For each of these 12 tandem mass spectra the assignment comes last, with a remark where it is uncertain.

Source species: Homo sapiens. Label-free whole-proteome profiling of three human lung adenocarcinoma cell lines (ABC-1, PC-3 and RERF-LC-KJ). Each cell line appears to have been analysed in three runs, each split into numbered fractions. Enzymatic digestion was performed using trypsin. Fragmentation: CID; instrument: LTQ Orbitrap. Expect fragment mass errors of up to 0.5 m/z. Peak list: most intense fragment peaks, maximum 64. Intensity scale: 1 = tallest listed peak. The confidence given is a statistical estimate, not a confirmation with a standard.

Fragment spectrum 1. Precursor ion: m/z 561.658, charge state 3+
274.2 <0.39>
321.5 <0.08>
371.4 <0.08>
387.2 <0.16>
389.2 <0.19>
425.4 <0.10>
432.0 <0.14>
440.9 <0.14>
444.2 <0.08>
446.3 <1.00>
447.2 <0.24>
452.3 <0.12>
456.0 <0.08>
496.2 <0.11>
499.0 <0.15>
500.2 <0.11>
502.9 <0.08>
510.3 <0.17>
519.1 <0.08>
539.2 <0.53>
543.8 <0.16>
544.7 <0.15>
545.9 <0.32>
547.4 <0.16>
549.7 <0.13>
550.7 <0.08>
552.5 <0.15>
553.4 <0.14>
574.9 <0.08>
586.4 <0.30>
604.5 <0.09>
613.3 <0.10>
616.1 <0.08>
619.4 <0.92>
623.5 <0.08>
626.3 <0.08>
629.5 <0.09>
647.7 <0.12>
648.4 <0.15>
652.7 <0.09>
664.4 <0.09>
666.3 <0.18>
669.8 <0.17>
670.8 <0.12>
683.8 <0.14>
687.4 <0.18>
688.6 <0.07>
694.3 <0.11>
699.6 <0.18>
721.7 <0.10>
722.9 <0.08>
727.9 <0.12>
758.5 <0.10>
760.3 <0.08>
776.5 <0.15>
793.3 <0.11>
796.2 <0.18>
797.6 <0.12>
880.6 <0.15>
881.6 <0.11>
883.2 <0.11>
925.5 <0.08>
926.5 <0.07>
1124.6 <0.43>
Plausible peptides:
#1 NTTEKLGVSAPTIPVR (0.35)
Annotation: [(274.2, "y2"), (371.4, "y3"), (446.3, "b4"), (447.2, "b4+i"), (499.0, "y10(2+)"), (549.7, "b11(2+)"), (619.4, "y12(2+)"), (664.4, "y6-H2O"), (683.8, "y13(2+)"), (687.4, "b6")]

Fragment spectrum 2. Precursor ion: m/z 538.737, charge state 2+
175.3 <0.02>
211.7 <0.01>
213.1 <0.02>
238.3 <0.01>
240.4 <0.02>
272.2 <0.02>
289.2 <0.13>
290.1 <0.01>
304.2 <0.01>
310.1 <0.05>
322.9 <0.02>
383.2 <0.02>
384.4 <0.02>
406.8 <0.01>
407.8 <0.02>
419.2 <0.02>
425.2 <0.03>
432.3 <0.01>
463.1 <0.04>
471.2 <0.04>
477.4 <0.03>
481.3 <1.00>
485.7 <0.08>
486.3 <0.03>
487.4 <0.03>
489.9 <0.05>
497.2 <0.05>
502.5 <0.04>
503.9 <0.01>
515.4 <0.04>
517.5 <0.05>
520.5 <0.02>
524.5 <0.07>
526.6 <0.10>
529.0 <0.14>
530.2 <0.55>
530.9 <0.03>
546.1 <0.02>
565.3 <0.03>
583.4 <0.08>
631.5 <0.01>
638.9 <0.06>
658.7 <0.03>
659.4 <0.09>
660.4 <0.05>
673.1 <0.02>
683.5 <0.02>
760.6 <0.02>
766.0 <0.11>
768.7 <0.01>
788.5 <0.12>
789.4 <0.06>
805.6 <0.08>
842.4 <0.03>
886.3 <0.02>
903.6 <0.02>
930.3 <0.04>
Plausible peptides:
#1 DREEEENR (0.98)
Modified residues: none | Calculated mass: 1075.4530 Da | Share of listed intensity explained: 40% | Residues the ladder does not order: N7-R8
Annotation: [(289.2, "y2"), (481.3, "y7(2+)"), (659.4, "b5"), (660.4, "b5+i"), (788.5, "b6"), (789.4, "b6+i"), (805.6, "y6")]

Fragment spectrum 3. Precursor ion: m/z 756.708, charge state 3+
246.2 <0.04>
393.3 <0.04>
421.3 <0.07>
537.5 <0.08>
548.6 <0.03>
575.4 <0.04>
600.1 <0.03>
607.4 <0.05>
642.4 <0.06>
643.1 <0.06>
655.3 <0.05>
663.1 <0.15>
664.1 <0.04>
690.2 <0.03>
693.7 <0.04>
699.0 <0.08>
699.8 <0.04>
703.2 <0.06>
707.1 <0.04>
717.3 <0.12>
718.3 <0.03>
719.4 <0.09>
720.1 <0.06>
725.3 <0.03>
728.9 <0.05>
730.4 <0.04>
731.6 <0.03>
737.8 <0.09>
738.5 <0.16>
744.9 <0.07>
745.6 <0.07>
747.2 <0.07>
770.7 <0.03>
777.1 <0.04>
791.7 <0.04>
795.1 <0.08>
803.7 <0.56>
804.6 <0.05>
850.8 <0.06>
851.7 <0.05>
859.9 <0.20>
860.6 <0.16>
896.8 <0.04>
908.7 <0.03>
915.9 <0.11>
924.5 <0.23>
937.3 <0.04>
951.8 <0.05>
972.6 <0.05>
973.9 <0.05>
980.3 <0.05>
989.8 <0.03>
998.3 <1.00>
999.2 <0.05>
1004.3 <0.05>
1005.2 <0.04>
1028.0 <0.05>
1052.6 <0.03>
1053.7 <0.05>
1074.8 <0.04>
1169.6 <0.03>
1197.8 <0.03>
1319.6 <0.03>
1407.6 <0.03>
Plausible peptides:
#1 C[+71.0371]VFELPAENDKPHDVEINK (0.90)
Taxon: Homo sapiens
Annotation: [(246.2, "a2"), (421.3, "b3"), (663.1, "b5"), (664.1, "b5+i"), (717.3, "y6"), (718.3, "y6+i"), (719.4, "y12(2+)"), (803.7, "y14(2+)"), (859.9, "y15(2+)"), (915.9, "y16-H2O(2+) or y16-NH3(2+)"), (924.5, "y16(2+)"), (998.3, "y17(2+)")]

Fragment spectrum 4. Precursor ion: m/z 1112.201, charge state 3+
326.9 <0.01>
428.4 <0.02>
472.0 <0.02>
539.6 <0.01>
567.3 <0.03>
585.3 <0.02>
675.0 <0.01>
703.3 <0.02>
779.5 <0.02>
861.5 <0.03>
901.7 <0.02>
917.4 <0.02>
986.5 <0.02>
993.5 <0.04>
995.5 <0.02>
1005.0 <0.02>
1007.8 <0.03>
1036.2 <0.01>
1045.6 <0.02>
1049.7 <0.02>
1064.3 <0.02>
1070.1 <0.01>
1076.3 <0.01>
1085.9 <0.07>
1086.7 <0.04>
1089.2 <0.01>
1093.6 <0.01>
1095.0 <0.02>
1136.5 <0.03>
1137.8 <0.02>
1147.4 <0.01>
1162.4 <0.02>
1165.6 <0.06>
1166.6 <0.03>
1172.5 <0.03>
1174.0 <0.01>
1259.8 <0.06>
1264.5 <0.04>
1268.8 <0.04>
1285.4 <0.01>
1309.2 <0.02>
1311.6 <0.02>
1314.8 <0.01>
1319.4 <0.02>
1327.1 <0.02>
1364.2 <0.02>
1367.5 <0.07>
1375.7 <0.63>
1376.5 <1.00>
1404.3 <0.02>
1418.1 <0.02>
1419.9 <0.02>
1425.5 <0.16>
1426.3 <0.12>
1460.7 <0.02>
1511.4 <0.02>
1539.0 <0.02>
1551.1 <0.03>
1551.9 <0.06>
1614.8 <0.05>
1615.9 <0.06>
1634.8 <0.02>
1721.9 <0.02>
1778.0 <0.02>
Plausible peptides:
#1 LSDGLVPSQGNIEHSADGPPVVTAEDASLEDSK (0.90)
Modified residues: none | Calculated mass: 3333.5848 Da | Share of listed intensity explained: 37% | Residues the ladder does not order: L1-L5, P7-D17, P20-V21, E25-D31, S32-K33
Annotation: [(567.3, "b6-H2O"), (779.5, "y15(2+)"), (993.5, "y9"), (1085.9, "b22(2+)"), (1136.5, "b23(2+)"), (1165.6, "y11"), (1166.6, "y11+i"), (1264.5, "y12"), (1375.7, "y27(2+)"), (1425.5, "y28(2+)"), (1460.7, "y14"), (1551.1, "b31(2+)"), (1614.8, "y16"), (1615.9, "y16+i"), (1778.0, "b18")]

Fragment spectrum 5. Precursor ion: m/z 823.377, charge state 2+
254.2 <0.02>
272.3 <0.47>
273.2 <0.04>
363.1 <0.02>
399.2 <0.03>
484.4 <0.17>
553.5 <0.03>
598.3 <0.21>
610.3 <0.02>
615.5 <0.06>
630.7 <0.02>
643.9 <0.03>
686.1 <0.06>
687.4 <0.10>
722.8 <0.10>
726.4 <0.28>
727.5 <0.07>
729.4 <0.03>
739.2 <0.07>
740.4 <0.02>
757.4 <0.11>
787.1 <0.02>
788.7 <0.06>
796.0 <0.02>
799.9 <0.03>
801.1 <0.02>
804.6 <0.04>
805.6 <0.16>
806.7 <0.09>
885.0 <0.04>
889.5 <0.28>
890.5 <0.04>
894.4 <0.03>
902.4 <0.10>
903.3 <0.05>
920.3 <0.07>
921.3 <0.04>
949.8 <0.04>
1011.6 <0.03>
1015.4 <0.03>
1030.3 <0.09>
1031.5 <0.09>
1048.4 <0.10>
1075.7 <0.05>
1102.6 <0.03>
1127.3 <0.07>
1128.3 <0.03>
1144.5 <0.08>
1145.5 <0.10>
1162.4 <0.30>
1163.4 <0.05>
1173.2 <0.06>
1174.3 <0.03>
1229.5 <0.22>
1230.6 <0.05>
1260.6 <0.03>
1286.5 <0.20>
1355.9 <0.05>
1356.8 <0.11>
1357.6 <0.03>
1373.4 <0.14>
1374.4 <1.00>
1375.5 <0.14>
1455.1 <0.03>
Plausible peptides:
#1 NSASGPGWYGANPDPR (0.99)
Modified residues: none | Calculated mass: 1644.7281 Da | Share of listed intensity explained: 76% | Taxon: Homo sapiens | Residues the ladder does not order: N1-S2, P6-G7, G10-A11, P13-D14, P15-R16
Annotation: [(254.2, "y2-H2O"), (272.3, "y2"), (399.2, "b5-H2O"), (484.4, "y4"), (598.3, "y5"), (643.9, "y12(2+)"), (687.4, "y13(2+)"), (722.8, "y14(2+)"), (726.4, "y7"), (727.5, "y7+i"), (729.4, "a8"), (739.2, "b8-H2O"), (757.4, "b8"), (889.5, "y8"), (890.5, "y8+i"), (902.4, "b9-H2O"), (920.3, "b9"), (921.3, "b9+i"), (1030.3, "b11-H2O"), (1048.4, "b11"), (1075.7, "y9"), (1144.5, "b12-H2O"), (1145.5, "b12-NH3"), (1162.4, "b12"), (1163.4, "b12+i"), (1229.5, "y11"), (1230.6, "y11+i"), (1286.5, "y12"), (1357.6, "b14-NH3"), (1373.4, "y13"), (1374.4, "b14"), (1375.5, "b14+i")]

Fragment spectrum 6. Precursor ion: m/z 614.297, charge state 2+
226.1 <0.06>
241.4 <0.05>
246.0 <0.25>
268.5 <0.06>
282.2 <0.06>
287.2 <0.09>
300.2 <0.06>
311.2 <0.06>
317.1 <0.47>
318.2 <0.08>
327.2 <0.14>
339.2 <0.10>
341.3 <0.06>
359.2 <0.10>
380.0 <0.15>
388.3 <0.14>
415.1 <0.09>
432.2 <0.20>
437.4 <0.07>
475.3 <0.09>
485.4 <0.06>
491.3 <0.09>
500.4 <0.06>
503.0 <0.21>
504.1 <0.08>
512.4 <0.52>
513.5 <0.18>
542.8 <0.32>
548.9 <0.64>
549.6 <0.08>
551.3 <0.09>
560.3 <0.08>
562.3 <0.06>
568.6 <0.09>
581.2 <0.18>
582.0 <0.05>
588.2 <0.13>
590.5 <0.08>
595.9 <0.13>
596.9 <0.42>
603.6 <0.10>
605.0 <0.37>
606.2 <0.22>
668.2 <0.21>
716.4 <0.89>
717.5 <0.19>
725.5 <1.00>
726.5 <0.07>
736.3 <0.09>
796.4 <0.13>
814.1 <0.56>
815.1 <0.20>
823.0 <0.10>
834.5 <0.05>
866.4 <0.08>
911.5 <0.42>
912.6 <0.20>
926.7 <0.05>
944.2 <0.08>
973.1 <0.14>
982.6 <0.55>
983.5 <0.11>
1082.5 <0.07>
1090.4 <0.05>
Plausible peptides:
#1 C[+71.0371]AADAGRPPGEL (0.90)
Taxon: Homo sapiens
Annotation: [(246.0, "b2"), (317.1, "b3"), (415.1, "y4"), (432.2, "b4"), (475.3, "a5"), (485.4, "b5-H2O"), (512.4, "y5"), (513.5, "y5+i"), (548.9, "b11(2+)"), (560.3, "b6"), (605.0, "precursor-H2O(2+)"), (668.2, "y6"), (716.4, "b7"), (717.5, "b7+i"), (725.5, "y7"), (726.5, "y7+i"), (796.4, "y8"), (911.5, "y9"), (912.6, "y9+i"), (982.6, "y10"), (983.5, "y10+i")]

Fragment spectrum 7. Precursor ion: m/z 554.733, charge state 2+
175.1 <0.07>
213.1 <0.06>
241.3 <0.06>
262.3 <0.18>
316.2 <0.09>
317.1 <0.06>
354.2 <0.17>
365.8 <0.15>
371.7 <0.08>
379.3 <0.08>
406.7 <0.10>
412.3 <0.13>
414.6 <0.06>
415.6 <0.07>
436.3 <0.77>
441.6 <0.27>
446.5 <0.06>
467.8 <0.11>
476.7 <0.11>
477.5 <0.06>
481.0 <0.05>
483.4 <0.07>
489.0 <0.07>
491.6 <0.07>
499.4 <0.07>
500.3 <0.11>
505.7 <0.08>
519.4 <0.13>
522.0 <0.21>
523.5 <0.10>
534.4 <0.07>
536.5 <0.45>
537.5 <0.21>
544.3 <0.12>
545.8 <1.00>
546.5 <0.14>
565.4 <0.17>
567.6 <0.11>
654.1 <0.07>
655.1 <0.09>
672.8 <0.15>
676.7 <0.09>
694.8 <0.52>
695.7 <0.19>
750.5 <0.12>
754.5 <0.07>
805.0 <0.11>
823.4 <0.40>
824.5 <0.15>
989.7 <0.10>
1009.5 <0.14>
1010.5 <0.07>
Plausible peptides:
#1 VGEEEEC[+71.0371]SR (0.90)
Taxon: Homo sapiens
Annotation: [(175.1, "y1"), (262.3, "y2"), (412.3, "y6(2+)"), (436.3, "y3"), (476.7, "y7(2+)"), (544.3, "b5"), (545.8, "precursor-H2O(2+)"), (565.4, "y4"), (823.4, "y6"), (824.5, "y6+i"), (1009.5, "y8"), (1010.5, "y8+i")]

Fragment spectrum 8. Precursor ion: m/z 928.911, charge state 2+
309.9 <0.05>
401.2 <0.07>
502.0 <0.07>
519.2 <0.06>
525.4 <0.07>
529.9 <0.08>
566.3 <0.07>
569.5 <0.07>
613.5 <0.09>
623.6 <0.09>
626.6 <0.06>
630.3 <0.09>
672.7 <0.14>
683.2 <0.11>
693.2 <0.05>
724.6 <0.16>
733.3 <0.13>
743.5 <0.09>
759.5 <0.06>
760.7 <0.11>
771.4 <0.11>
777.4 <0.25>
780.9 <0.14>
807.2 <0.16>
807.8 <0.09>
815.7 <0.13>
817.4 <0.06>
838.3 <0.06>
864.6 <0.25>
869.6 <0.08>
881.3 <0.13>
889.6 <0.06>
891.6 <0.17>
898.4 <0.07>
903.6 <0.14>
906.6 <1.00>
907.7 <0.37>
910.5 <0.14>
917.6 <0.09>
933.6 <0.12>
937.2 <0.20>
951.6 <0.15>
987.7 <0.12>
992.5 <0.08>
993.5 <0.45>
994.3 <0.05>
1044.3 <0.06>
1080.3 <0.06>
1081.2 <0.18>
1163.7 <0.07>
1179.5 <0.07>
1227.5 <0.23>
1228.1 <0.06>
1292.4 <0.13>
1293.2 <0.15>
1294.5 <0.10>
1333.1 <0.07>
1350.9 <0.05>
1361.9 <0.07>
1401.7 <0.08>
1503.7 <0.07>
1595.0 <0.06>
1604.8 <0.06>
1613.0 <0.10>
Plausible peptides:
#1 LLQTC[+71.0371]FSSPADDSMDR (0.90)
Taxon: Homo sapiens
Annotation: [(613.5, "b5-NH3"), (623.6, "y5"), (630.3, "b5"), (759.5, "b6-H2O"), (760.7, "b6-NH3"), (777.4, "b6"), (807.2, "y14-H2O(2+)"), (864.6, "b7"), (889.6, "y8-NH3"), (906.6, "y8"), (907.7, "y8+i"), (933.6, "b8-H2O"), (951.6, "b8"), (993.5, "y9"), (1227.5, "y11"), (1401.7, "y12")]

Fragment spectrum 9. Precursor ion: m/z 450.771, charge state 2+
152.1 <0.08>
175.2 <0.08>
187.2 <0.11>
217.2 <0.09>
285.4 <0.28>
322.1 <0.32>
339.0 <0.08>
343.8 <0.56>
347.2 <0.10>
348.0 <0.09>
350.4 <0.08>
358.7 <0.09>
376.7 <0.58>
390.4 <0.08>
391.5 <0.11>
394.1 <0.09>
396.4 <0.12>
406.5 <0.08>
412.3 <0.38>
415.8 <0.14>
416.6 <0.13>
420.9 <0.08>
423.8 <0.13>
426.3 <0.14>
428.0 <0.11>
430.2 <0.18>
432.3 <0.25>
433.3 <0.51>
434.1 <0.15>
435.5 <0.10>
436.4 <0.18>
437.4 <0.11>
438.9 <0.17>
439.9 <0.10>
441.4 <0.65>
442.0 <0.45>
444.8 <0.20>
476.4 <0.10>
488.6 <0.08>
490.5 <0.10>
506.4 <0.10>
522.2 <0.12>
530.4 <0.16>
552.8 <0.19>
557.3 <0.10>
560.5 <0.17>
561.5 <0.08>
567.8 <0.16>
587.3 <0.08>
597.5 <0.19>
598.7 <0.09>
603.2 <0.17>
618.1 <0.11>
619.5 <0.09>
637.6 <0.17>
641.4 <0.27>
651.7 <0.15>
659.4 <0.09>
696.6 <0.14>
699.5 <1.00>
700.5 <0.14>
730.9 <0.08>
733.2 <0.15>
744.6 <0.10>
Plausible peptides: none found

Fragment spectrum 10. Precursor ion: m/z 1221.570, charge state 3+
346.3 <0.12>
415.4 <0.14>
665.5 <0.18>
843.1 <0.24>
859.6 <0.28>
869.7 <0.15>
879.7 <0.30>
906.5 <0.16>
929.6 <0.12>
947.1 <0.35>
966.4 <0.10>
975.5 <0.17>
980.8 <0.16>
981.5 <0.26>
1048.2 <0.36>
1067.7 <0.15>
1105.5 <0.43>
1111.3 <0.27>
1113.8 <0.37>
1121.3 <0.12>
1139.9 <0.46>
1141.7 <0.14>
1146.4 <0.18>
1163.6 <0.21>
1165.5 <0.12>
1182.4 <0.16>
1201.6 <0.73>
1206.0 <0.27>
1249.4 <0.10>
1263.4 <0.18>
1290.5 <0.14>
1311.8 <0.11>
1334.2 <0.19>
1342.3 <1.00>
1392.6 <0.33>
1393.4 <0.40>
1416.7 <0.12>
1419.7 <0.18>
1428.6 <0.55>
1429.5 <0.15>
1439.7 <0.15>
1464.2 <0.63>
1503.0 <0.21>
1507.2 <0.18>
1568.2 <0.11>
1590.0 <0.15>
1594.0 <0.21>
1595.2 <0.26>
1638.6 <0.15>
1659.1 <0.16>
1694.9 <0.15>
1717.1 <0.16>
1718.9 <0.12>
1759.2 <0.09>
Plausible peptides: no reliable match

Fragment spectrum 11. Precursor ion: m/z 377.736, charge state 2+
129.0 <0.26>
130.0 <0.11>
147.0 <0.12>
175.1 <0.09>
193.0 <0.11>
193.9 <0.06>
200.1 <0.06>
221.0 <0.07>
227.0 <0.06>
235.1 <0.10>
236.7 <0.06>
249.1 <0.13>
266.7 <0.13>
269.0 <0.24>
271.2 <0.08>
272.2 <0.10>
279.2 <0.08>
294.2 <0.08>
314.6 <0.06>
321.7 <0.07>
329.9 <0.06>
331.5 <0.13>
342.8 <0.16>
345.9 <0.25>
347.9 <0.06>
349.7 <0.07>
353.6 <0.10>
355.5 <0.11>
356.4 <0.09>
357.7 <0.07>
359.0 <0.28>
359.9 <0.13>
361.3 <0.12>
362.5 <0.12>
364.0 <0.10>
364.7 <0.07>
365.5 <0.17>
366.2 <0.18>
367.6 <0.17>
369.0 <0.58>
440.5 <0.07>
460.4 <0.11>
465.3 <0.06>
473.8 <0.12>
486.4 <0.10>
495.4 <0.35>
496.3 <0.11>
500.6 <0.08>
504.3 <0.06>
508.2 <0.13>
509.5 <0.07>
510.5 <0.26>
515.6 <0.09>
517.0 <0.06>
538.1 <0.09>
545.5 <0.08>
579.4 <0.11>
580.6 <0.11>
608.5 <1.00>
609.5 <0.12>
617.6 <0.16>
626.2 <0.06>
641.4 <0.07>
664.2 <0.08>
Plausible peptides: no peptide assigned

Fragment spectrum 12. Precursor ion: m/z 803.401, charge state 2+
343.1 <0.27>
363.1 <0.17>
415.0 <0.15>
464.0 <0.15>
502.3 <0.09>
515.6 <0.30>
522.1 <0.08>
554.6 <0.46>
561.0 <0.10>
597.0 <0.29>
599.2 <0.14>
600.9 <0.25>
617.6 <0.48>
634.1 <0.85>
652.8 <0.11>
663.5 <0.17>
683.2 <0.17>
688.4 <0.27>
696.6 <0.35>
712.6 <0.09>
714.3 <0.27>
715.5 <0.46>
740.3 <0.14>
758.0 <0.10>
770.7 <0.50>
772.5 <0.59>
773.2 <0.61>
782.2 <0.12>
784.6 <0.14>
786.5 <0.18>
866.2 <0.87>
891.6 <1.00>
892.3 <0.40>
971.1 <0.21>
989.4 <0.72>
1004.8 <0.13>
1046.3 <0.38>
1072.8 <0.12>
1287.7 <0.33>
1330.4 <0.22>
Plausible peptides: unknown